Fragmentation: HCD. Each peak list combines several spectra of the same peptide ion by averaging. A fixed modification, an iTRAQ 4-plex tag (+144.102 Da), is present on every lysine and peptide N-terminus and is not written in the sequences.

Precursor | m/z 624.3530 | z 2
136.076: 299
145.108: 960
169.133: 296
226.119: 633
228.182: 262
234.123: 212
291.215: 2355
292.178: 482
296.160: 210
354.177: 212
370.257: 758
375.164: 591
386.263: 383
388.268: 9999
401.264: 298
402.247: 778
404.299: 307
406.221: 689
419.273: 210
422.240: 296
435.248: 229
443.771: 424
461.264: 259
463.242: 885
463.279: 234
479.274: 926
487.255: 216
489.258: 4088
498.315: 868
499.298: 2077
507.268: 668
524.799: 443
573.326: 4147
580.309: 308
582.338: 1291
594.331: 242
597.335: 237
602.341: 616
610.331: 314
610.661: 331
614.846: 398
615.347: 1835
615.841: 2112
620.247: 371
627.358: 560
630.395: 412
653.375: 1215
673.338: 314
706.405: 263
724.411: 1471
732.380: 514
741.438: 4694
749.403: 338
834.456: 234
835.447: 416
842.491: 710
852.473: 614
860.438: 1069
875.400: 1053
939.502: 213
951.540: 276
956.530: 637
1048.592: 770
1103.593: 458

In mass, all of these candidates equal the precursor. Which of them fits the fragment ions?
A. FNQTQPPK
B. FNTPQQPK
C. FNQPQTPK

B fits best.

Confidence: 99%
Fragment assignments:
- whole tag, 145.108
- PQ internal, 226.119
- y(1), 291.215
- b(1), 292.178
- PQQ internal, 354.177
- y(2)-H2O, 370.257
- y(2), 388.268
- b(2), 406.221
- a(3), 479.274
- b(3)-H2O, 489.258
- y(3)-H2O, 498.315
- y(3)-NH3, 499.298
- b(3), 507.268
- prec-H2O++, 615.347
- prec-NH3++, 615.841
- y(4)-NH3, 627.358
- y(5)-NH3, 724.411
- b(5), 732.380
- y(5), 741.438
- y(6), 842.491
- b(6), 860.438
- y(7), 956.530